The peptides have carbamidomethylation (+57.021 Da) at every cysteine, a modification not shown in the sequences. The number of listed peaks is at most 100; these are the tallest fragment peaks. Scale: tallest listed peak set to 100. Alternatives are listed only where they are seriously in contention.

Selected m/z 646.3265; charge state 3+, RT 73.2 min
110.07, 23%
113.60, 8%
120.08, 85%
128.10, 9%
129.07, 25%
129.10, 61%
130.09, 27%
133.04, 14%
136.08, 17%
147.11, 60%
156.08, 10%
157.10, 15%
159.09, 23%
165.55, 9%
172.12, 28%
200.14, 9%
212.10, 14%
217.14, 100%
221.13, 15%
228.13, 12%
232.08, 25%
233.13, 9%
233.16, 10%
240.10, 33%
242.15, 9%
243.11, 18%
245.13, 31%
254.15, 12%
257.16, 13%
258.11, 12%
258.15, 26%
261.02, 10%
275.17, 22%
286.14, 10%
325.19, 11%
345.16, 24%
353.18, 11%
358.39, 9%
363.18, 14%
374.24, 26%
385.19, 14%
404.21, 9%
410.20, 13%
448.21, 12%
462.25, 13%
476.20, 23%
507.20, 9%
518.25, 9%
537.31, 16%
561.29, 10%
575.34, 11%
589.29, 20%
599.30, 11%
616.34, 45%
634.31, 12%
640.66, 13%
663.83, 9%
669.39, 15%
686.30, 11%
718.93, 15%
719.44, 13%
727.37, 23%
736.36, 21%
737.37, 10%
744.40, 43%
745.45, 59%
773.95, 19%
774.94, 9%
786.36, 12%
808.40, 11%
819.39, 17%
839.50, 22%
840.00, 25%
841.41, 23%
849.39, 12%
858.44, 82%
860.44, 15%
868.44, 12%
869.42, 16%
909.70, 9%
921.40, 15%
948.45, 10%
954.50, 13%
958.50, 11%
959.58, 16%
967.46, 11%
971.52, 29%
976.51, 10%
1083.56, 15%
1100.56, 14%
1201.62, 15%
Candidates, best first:
1) MIACLFTELNQNQVQK	99%
Modified residues: only the fixed ones; Formula: C83H137N23O26S2; Explained intensity: 53%; Protein: Hexokinase-2 (Hk2, O08528); Organism: Mus musculus; Neutral mass: 1935.958 Da
Labelled peaks:
120.08 imm F
129.10 y1-H2O
130.09 y1-NH3
133.04 imm C(cam)
147.11 y1
217.14 a2
228.13 internal LN
232.08 internal AC
243.11 internal NQ
245.13 b2
257.16 y2-H2O
258.15 y2-NH3
275.17 y2
345.16 internal IAC
374.24 y3
476.20 b4
561.29 a5
589.29 b5
599.30 y5-NH3
616.34 y5
640.66 parent-NH3+++
727.37 y6-NH3
736.36 b6
744.40 y6
819.39 b7-H2O
841.41 y7-NH3
858.44 y7
954.50 y8-NH3
971.52 y8
1083.56 y9-NH3
1100.56 y9
1201.62 y10

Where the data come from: Sample from Mus musculus. Conditions of this sample: material: primary myoblasts; genotype: floxed control (Tnf flox); time: 2 days differentiation; extract: nuclear protein fraction. The peptides come from proteins digested with trypsin. Instrument: Orbitrap Exploris 480; fragmentation: HCD.